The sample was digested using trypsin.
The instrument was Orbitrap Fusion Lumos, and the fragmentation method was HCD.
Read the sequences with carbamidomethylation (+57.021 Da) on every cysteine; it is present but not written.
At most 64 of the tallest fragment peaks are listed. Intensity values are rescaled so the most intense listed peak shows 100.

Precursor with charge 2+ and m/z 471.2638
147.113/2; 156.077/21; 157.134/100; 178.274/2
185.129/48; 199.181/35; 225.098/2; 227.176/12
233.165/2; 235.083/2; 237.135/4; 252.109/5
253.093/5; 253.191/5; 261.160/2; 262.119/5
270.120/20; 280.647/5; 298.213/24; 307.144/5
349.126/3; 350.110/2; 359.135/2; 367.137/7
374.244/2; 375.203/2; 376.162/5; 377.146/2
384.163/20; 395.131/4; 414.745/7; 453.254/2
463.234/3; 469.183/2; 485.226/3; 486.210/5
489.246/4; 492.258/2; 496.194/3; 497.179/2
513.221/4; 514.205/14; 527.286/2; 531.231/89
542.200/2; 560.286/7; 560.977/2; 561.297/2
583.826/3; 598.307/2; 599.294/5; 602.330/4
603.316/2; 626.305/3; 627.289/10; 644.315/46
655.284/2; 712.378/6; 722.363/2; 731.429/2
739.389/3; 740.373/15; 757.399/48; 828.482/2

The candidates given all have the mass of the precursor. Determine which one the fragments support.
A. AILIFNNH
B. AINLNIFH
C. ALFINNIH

Result: A, AILIFNNH.

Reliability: 0.99
Labelled peaks: 156.077 [y1+], 157.134 [a2+], 185.129 [b2+], 199.181 [internal-IL-CO], 227.176 [internal-IL], 233.165 [internal-IF-CO], 252.109 [y2-H2O+], 253.093 [y2-NH3+], 261.160 [internal-IF], 262.119 [internal-FN], 270.120 [y2+], 298.213 [b3+], 367.137 [y3-NH3+], 374.244 [internal-LIF], 375.203 [internal-IFN], 376.162 [internal-FNN], 384.163 [y3+], 489.246 [internal-IFNN], 513.221 [y4-H2O+], 514.205 [y4-NH3+], 531.231 [y4+], 627.289 [y5-NH3+], 644.315 [y5+], 740.373 [y6-NH3+], 757.399 [y6+]